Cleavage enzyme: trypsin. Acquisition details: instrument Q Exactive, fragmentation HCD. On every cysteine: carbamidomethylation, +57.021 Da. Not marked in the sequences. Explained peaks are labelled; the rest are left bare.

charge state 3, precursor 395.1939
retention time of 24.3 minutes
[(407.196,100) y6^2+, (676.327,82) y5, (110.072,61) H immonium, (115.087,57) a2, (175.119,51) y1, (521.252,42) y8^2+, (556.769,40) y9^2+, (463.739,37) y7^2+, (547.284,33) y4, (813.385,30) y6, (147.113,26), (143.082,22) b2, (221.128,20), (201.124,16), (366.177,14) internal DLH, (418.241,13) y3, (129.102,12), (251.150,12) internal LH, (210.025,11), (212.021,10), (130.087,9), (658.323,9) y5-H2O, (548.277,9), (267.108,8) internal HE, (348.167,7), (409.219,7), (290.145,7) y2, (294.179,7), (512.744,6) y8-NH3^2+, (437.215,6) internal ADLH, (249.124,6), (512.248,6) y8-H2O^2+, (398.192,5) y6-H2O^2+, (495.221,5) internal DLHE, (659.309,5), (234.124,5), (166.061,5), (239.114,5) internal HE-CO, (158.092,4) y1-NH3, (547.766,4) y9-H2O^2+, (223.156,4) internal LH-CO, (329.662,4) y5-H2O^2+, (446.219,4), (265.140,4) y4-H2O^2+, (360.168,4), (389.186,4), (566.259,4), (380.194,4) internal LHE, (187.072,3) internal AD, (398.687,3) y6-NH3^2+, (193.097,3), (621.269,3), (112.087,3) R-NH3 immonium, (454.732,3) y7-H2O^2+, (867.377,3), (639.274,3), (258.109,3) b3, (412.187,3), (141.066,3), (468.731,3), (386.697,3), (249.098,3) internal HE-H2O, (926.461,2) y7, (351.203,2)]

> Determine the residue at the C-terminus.
Arginine [R].

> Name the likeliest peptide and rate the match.
AADLHEEKDR
Confidence: 99%

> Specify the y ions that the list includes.
y1, y2, y3, y4, y5, y6, y7, y8 and y9.